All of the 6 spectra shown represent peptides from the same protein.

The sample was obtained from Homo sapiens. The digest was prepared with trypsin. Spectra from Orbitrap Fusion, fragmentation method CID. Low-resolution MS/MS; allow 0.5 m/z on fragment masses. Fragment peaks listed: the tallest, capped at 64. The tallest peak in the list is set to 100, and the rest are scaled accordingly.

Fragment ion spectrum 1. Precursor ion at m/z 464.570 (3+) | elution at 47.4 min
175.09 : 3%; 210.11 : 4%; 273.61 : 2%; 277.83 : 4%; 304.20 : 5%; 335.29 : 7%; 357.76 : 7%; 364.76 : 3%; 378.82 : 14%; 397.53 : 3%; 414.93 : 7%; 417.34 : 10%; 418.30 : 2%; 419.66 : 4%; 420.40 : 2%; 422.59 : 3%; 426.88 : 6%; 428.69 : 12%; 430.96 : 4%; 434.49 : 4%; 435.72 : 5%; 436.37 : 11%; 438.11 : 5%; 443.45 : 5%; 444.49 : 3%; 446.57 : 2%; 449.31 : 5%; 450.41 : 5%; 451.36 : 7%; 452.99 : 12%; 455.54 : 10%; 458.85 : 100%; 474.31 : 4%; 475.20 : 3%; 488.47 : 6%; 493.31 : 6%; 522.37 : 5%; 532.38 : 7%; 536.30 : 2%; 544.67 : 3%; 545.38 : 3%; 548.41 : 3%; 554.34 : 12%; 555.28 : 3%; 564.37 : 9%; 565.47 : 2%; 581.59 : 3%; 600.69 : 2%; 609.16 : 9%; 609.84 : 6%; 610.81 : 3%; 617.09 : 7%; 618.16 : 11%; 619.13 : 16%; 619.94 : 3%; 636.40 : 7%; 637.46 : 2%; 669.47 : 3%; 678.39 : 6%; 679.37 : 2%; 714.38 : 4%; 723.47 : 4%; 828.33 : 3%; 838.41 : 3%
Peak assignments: 175.09 = y1; 304.20 = y2; 417.34 = y3; 554.34 = y4; 714.38 = y5; 357.76 = y5(2+); 828.33 = y6; 493.31 = b2; 564.37 = b3; 678.39 = b4; 838.41 = b5; 609.16 = b8(2+); 458.85 = prec-18(3+); 418.30 = y3+i; 555.28 = y4+i; 565.47 = b3+i; 679.37 = b4+i
Peptide candidates:
1) [+304.2071]-STANC[+57.0215]HLER (0.99)

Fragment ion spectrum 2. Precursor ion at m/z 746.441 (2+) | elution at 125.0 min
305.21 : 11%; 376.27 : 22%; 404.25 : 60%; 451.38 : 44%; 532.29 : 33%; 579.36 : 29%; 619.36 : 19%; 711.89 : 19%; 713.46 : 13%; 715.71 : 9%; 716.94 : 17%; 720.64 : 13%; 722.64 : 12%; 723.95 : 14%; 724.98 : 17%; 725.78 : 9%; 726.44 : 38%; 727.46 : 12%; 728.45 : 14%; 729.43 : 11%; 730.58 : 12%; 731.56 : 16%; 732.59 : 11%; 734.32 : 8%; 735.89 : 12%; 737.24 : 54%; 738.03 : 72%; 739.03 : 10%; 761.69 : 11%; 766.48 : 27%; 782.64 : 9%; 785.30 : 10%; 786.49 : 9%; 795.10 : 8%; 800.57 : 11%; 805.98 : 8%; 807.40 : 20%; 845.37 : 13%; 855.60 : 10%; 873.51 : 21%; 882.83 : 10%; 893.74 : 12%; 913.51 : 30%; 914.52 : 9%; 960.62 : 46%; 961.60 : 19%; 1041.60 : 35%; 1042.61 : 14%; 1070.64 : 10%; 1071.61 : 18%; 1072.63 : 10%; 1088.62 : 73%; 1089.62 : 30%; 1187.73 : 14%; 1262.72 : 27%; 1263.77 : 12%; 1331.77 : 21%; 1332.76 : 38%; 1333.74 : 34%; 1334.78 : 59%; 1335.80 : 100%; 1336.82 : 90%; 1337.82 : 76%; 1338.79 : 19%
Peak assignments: 451.38 = y1; 579.36 = y2; 726.44 = y3; 873.51 = y4; 960.62 = y5; 1088.62 = y6; 404.25 = b1; 532.29 = b2; 619.36 = b3; 766.48 = b4; 913.51 = b5; 1041.60 = b6; 1070.64 = y6-18; 1071.61 = y6-17; 376.27 = a1; 737.24 = prec-18(2+); 727.46 = y3+i; 914.52 = b5+i; 961.60 = y5+i; 1042.61 = b6+i; 1072.63 = y6-17+i; 1089.62 = y6+i
Peptide candidates:
1) [+304.2071]-VQSFFQK[+304.2071] (0.99)

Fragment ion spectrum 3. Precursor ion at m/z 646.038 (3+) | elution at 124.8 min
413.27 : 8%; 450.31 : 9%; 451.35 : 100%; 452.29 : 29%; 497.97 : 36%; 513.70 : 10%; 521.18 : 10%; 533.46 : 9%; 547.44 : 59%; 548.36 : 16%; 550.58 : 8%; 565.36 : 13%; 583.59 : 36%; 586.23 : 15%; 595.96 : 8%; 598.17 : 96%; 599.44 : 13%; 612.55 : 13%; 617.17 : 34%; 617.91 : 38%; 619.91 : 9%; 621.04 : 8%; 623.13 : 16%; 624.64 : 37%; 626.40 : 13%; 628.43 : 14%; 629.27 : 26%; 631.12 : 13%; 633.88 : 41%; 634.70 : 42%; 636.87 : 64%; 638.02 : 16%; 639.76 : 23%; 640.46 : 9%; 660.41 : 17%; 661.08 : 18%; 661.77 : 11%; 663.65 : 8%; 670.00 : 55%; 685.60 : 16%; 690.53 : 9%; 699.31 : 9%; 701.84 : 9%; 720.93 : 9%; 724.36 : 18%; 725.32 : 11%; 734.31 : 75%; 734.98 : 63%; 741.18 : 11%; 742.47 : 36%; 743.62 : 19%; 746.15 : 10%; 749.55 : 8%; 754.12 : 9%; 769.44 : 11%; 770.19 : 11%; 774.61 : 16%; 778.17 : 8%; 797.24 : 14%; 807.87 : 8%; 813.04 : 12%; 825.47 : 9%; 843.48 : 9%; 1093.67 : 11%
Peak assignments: 451.35 = y1; 685.60 = y3; 742.47 = y4; 843.48 = y5; 774.61 = b4; 497.97 = b6(2+); 1093.67 = b7; 547.44 = b7(2+); 626.40 = b9(2+); 670.00 = b10(2+); 825.47 = y5-18; 628.43 = b3-17; 598.17 = b8(2+) or y2; 452.29 = y1+i
Peptide candidates:
1) [+304.2071]-IQVEYGVTGSFK[+304.2071] (0.99)

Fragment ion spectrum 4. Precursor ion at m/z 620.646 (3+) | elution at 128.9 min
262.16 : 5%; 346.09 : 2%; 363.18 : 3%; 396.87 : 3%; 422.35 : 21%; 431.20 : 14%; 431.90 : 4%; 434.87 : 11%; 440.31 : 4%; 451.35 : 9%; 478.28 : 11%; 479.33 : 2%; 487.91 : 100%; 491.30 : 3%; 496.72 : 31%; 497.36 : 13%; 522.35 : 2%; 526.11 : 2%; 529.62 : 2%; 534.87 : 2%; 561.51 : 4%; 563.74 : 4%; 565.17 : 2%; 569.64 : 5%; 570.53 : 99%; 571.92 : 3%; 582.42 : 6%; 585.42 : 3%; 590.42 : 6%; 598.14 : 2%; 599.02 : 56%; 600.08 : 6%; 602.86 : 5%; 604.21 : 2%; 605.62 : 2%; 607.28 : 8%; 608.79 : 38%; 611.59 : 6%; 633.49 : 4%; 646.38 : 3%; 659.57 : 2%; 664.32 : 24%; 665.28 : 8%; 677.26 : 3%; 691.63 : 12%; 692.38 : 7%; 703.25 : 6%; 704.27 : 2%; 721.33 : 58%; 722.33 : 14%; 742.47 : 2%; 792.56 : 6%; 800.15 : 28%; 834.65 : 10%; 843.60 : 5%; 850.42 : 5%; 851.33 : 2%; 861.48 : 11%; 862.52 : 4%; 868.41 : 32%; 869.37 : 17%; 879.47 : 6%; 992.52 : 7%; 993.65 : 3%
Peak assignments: 262.16 = y2; 363.18 = y3; 478.28 = y4; 607.28 = y5; 664.32 = y6; 721.33 = y7; 868.41 = y8; 434.87 = y8(2+); 491.30 = y9(2+); 534.87 = y10(2+); 585.42 = y11(2+); 792.56 = b5; 879.47 = b6; 992.52 = b7; 496.72 = b7(2+); 570.53 = b8(2+); 599.02 = b9(2+); 800.15 = b13(2+); 843.60 = b14(2+); 646.38 = y6-18; 850.42 = y8-18; 861.48 = b6-18; 487.91 = b7-18(2+); 834.65 = b14-18(2+); 479.33 = y4+i; 665.28 = y6+i; 722.33 = y7+i; 862.52 = b6-18+i; 869.37 = y8+i; 993.65 = b7+i
Peptide candidates:
1) [+304.2071]-TADVTSLFGGEDTSR (0.99)

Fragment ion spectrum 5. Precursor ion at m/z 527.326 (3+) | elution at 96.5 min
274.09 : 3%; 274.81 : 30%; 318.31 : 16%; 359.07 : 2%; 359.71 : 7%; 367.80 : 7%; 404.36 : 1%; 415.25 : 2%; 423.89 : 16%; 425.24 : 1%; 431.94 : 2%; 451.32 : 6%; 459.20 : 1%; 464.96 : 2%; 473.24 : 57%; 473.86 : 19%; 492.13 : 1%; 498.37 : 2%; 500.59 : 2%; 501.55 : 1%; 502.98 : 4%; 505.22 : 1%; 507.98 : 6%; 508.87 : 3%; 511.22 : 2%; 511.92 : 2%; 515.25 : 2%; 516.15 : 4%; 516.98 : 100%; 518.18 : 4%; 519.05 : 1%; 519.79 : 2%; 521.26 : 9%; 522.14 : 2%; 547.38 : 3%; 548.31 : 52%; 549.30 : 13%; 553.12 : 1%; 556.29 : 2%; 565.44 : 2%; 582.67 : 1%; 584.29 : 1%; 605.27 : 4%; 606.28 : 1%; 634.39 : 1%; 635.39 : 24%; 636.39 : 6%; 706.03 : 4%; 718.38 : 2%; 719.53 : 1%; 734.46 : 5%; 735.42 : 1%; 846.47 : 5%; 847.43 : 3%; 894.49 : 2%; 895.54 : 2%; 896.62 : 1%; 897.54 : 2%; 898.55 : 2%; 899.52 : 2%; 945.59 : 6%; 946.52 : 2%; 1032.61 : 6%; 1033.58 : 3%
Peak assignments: 451.32 = y1; 548.31 = y2; 274.81 = y2(2+); 635.39 = y3; 318.31 = y3(2+); 734.46 = y4; 367.80 = y4(2+); 431.94 = y5(2+); 605.27 = b3; 359.71 = b4(2+); 846.47 = b5; 423.89 = b5(2+); 945.59 = b6; 473.24 = b6(2+); 1032.61 = b7; 516.98 = b7(2+); 565.44 = b8(2+); 507.98 = b7-18(2+); 521.26 = prec-18(3+); 549.30 = y2+i; 606.28 = b3+i; 636.39 = y3+i; 735.42 = y4+i; 847.43 = b5+i; 946.52 = b6+i; 1033.58 = b7+i
Peptide candidates:
1) [+304.2071]-VSNLQVSPK[+304.2071] (0.99)

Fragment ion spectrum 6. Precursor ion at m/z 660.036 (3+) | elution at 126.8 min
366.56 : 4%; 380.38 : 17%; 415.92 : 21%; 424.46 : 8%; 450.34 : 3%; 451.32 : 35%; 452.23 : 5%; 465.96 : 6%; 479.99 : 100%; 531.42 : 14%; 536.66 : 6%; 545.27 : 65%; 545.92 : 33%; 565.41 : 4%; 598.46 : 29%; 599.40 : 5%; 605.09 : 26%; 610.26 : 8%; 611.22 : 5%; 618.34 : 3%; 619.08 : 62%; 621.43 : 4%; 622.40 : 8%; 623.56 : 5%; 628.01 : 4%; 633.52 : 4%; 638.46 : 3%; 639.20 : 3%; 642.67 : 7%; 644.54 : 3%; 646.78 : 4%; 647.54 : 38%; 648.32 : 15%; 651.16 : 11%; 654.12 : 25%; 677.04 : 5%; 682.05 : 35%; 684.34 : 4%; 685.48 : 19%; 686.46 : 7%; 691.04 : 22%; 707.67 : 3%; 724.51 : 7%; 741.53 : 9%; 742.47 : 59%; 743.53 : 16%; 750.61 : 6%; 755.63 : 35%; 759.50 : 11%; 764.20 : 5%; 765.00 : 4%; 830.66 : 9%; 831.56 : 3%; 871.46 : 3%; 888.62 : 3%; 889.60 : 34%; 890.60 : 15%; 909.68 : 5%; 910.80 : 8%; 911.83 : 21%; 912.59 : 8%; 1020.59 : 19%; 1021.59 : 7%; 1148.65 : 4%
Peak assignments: 451.32 = y1; 598.46 = y2; 685.48 = y3; 742.47 = y4; 889.60 = y5; 1020.59 = y6; 1148.65 = y7; 565.41 = b2; 622.40 = b3; 759.50 = b4; 380.38 = b4(2+); 830.66 = b5; 415.92 = b5(2+); 479.99 = b6(2+); 545.27 = b7(2+); 619.08 = b8(2+); 647.54 = b9(2+); 691.04 = b10(2+); 724.51 = y4-18; 741.53 = b4-18; 682.05 = b10-18(2+); 755.63 = b11-18(2+) or y11-17(2+); 654.12 = prec-18(3+); 599.40 = y2+i; 686.46 = y3+i; 743.53 = y4+i; 831.56 = b5+i; 890.60 = y5+i; 1021.59 = y6+i
Peptide candidates:
1) [+304.2071]-FLGHAQMFGSFK[+304.2071] (0.99)

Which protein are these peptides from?
Phosphatidylinositol 4-phosphate 3-kinase C2 domain-containing subunit alpha (PIK3C2A, O00443).